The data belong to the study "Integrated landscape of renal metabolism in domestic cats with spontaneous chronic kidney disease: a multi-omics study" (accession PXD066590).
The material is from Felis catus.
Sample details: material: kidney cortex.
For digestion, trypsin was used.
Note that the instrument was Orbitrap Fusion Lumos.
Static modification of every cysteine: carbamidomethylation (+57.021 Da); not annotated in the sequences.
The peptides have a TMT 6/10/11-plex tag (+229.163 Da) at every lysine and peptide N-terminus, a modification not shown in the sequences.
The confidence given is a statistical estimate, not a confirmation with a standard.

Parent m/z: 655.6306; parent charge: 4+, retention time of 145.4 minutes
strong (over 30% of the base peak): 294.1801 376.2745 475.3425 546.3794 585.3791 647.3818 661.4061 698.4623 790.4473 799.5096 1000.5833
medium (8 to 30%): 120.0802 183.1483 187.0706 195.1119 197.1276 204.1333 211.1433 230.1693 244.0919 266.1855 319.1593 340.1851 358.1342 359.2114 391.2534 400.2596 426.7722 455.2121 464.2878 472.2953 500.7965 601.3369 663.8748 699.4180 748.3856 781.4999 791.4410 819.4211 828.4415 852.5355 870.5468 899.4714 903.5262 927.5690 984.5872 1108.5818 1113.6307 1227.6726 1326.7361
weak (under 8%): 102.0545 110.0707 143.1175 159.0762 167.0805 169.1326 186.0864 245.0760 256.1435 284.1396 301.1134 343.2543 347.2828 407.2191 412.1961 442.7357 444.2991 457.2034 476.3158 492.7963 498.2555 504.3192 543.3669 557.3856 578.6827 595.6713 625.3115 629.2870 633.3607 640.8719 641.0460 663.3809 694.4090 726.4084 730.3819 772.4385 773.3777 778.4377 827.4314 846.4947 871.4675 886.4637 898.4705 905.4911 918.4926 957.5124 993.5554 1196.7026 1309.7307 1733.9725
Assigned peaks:
mz,ion
376.27,y1 +K
475.34,y2 +V
546.38,y3 +A
661.41,y4 +D
790.45,y5 +E
903.53,y6 +I
1000.58,y7 +P
500.80,y7++
1196.70,y9 +PV
647.38,y10++ +P
359.21,b1 +E
472.30,b2 +I
585.38,b3 +I
698.46,b4 +I
799.51,b5 +T
870.55,b6 +A
927.57,b7 +G
984.59,b8 +G
1113.63,b9 +E
1227.67,b10 +N
1326.74,b11 +V
772.44,y5-H2O
781.50,b5-H2O
852.54,b6-H2O
444.30,a2
557.39,a3
159.08,internal GE-CO
169.13,internal VP-CO
183.15,internal PI-CO
186.09,internal AGG
187.07,internal GE
195.11,internal PP
197.13,internal VP
211.14,internal PI
244.09,internal EN
245.08,internal ED
294.18,internal VPP
301.11,internal GEN
340.19,internal PIE
358.13,internal GGEN
455.21,internal PIED
504.32,internal PPVPI
625.31,internal PIEDAV
633.36,internal PPVPIE
102.05,E immonium
230.17,whole tag
791.44,y5 13C
Assignment: EIIITAGGENVPPVPIEDAVK [0.99]
Chemical formula: C113[13C]8H201N25[15N]2O36
Theoretical neutral mass: 2618.4937 Da
Mass error: -0.1 ppm
Intensity explained: 73%
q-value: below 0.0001
Protein: Long-chain-fatty-acid--CoA ligase ACSBG1 (ACSBG1, A0ABI7Z3X1)
Organism: Felis catus